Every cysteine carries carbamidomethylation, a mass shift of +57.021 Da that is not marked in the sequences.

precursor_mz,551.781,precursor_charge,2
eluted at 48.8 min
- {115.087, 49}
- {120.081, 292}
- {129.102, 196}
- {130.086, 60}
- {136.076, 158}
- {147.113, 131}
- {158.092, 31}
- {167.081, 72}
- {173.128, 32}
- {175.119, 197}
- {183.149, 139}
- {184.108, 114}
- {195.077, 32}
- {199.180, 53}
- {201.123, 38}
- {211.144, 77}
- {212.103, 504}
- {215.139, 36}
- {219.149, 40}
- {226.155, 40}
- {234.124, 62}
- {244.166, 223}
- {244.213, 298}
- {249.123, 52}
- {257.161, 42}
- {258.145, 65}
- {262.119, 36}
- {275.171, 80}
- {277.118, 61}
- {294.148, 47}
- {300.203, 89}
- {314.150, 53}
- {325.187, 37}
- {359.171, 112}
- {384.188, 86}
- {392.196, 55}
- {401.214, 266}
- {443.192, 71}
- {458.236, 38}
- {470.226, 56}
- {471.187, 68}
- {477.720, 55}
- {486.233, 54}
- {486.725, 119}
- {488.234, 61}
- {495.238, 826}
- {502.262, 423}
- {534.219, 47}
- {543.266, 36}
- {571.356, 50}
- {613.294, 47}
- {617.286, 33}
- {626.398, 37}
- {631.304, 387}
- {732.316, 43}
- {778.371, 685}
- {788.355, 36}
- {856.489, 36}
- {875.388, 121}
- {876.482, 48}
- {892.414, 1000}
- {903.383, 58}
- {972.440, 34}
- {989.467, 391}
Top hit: IPNFETPER
Confidence in the match: firm
Formula: C49H75N13O16; Explained intensity: 70%; Backbone bonds with an ion: 7 of 8; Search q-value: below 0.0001; From protein: Acetyl-CoA synthetase, putative (EHI_178960, C4LUV9); Measured neutral mass: 1101.547 Da
Labelled peaks: 120.081 [imm. F]; 158.092 [y1-17]; 175.119 [y1]; 183.149 [a2]; 184.108 [PN-28 internal]; 211.144 [b2]; 212.103 [PN internal]; 234.124 [NF-28 internal]; 249.123 [FE-28 internal]; 262.119 [NF internal]; 277.118 [FE internal]; 325.187 [b3]; 359.171 [PNF internal]; 384.188 [y3-17]; 401.214 [y3]; 486.233 [y8-18^2+]; 486.725 [y8-17^2+]; 495.238 [y8^2+]; 502.262 [y4]; 543.266 [parent-17^2+]; 613.294 [y5-18]; 631.304 [y5]; 778.371 [y6]; 875.388 [y7-17]; 892.414 [y7]; 972.440 [y8-17]; 989.467 [y8]

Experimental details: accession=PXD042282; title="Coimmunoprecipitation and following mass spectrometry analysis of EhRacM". In terms of species, the sample is from Entamoeba histolytica HM-1:IMSS. The sample: strain: HM-1:IMSS; material: trophozoites; genotype: empty vector (pEhEx-HA mock); treatment: DSP crosslinking; medium: BIS medium; extract: anti-HA co-immunoprecipitation eluate. The peptides come from proteins digested with trypsin. The experiment used Orbitrap Fusion Lumos as its mass spectrometer.